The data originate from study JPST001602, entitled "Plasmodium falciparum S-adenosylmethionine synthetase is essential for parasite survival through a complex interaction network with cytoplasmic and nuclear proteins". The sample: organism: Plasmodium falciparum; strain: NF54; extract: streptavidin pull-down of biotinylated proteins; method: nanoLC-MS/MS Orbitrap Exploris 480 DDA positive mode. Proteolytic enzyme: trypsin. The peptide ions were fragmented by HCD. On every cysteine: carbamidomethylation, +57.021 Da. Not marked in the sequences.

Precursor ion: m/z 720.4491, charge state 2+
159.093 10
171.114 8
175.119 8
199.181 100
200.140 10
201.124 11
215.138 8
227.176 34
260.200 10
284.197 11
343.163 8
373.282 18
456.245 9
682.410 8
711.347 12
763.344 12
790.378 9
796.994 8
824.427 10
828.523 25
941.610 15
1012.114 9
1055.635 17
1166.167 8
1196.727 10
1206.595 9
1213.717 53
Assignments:
260.200: y2 +IK
373.282: y3 +L
828.523: y7
941.610: y8 +I
1213.717: y11 +GTN
227.176: b2 +IL
284.197: b3 +G
824.427: b8-NH3
199.181: a2
171.114: internal LG
343.163: internal IND
456.245: internal INDL
Shortlist:
1. ILGTNINDLLLIK, 0.99
Mods: none
Formula: C66H118N16O19
Monoisotopic mass: 1438.8759 Da
Precursor mass error: +5.4 ppm
Bonds covered: 6 of 12
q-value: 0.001
Precursor neutral mass: 1438.884 Da
Stretches of unproven order: T4-N5, N7-L10, I12-K13